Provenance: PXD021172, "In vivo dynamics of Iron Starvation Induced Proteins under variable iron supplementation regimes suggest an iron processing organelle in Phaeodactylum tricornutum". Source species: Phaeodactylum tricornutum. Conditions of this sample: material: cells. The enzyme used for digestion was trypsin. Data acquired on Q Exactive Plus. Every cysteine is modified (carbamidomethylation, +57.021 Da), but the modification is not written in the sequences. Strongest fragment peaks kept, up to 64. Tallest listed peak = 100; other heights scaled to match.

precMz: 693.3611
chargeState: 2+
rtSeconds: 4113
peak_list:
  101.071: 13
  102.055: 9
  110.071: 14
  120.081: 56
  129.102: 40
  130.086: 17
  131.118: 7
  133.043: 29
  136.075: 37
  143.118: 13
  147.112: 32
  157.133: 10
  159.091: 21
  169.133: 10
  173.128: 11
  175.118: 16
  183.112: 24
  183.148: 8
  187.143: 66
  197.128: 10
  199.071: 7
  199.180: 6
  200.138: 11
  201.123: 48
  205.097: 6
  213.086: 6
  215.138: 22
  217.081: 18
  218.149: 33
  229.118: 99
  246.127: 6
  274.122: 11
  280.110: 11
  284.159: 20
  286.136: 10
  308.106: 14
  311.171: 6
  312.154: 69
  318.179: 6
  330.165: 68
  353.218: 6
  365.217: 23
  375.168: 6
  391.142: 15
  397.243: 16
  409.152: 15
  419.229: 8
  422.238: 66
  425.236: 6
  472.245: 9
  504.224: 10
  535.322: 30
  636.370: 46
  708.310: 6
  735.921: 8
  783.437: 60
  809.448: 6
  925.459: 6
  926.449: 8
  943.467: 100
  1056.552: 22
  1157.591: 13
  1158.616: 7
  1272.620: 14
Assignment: LDTLCFTLGFAK
Conf.: very strong
Next best: nothing close
PTMs: only the fixed ones; Theoretical neutral mass: 1384.7061 Da; Intensity explained: 78%; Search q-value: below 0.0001; Protein match: Small ribosomal subunit protein uS4c (rps4, A0T0H2); Organism: Phaeodactylum tricornutum; Order not shown by the fragments: none
Matched peaks: 943.467 y8, 229.118 b2, 312.154 b3-H2O, 330.165 b3, 187.143 TL-CO internal, 422.238 y4, 783.437 y7, 120.081 Imm-F, 201.123 a2, 636.370 y6, 129.102 y1-H2O, 218.149 y2, 147.112 y1, 535.322 y5, 133.043 Imm-C(cam), 365.217 y3, 1056.552 y9, 215.138 TL internal, 217.081 DT internal, 130.086 y1-NH3, 409.152 CFT internal, 391.142 CFT-H2O internal, 308.106 CF internal, 1272.620 y11, 1157.591 y10, 280.110 CF-CO internal, 274.122 LC internal, 200.138 y2-H2O, 197.128 TL-H2O internal, 926.449 y8-NH3, 419.229 FTLG internal, 199.071 DT-H2O internal, 246.127 LC-CO internal, 925.459 y8-H2O, 375.168 TLC internal, 318.179 LGF internal, 205.097 GF internal, 425.236 b4-H2O